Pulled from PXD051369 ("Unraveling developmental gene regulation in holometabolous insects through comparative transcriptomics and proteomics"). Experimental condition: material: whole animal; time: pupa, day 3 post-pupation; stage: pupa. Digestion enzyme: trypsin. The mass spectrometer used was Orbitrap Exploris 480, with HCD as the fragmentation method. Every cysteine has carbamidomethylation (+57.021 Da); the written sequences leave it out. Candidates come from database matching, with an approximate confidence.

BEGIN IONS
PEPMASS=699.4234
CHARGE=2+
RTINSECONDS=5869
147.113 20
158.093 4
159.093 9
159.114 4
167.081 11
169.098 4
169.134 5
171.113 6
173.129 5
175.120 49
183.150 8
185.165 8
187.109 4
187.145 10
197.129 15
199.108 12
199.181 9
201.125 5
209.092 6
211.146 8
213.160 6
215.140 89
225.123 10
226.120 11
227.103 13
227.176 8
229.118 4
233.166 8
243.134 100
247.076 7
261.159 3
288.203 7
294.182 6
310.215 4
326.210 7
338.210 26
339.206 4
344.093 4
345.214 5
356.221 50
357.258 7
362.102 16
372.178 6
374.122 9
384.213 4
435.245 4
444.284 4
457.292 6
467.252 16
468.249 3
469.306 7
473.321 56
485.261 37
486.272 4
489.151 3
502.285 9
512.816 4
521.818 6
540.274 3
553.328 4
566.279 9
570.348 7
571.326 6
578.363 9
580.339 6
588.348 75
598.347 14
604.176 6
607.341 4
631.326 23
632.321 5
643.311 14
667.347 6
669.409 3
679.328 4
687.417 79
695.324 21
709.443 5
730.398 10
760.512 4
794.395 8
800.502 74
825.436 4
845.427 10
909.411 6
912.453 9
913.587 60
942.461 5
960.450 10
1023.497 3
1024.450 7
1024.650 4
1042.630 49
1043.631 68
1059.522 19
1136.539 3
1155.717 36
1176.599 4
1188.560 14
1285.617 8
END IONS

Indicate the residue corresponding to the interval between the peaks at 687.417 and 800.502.
Gap: 113.085 | Match: leucine or isoleucine (L/I) | Residue mass: 113.084

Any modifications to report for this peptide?
Yes. Modification entry: deamidation on N8.

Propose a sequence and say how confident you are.
EILELLVN[Deamidated]GLKR
Conf.: very strong, 99%

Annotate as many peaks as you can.
y1-NH3+ 158.093, int GL 171.113, y1+ 175.120, int LV-CO 185.165, int IL-CO 199.181, int LV 213.160, a2+ 215.140, b2-H2O+ 225.123, int IL 227.176, b2+ 243.134, b3-H2O+ 338.210, b3+ 356.221, b4-H2O+ 467.252, int ILEL 469.306, y4+ 473.321, b4+ 485.261, y9-H2O++ 512.816, y9++ 521.818, a5+ 570.348, y5-NH3+ 571.326, y10++ 578.363, b5-H2O+ 580.339, y5+ 588.348, b5+ 598.347, y6+ 687.417, y7+ 800.502, y8+ 913.587, y9+ 1042.630, y10+ 1155.717

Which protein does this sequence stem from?
glutamine--fructose-6-phosphate transaminase (isomerizing) (101743496, A0A8R2ALC1), residues 18 to 29.